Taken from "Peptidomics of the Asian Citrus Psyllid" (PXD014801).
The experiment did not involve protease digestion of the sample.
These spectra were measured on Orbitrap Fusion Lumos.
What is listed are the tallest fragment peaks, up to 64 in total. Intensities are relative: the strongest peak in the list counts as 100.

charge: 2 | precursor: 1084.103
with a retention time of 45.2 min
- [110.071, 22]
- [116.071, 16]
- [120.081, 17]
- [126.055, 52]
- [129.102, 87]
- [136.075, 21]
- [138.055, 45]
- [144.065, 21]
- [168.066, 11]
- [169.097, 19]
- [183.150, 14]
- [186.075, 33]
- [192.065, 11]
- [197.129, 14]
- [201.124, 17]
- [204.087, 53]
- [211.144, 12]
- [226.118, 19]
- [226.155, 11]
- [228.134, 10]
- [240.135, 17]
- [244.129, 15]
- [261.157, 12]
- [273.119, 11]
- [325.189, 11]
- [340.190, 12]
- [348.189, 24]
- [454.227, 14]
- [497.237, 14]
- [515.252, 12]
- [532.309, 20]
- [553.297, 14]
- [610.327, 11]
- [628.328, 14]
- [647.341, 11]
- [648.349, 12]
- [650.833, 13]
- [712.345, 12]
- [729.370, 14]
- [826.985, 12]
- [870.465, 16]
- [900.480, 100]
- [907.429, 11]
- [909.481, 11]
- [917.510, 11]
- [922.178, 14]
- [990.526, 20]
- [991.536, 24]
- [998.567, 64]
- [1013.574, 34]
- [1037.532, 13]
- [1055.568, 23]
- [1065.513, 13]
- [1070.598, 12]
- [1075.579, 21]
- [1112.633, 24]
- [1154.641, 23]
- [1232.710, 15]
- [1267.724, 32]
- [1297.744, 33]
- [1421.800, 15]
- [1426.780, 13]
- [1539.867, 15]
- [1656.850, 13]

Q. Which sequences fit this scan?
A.
1. GGASLELLEGKVLPGVDALSNK (0.99)

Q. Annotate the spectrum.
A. 129.10 y1-H2O+; 244.13 y2-NH3+; 261.16 y2+; 273.12 b4+; 348.19 y3+; 497.24 b6-H2O+; 515.25 b6+; 532.31 y5+; 553.30 internal PGVDAL; 610.33 b7-H2O+; 628.33 b7+; 647.34 y6+; 729.37 y7-NH3+; 826.99 y16++; 870.47 b9+; 900.48 y9+; 909.48 b10-H2O+; 1013.57 y10+; 1055.57 b11+; 1075.58 parent-NH3++; 1112.63 y11+; 1154.64 b12+; 1267.72 b13+; 1297.74 y13+; 1421.80 b15+; 1426.78 y14+; 1539.87 y15+

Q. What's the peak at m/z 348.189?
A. It is y3+ at m/z 348.189: the last 3 residues (SNK), charge 1+.

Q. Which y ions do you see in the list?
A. y2, y3, y5, y6, y9, y10, y11, y13, y14, y15 and y16.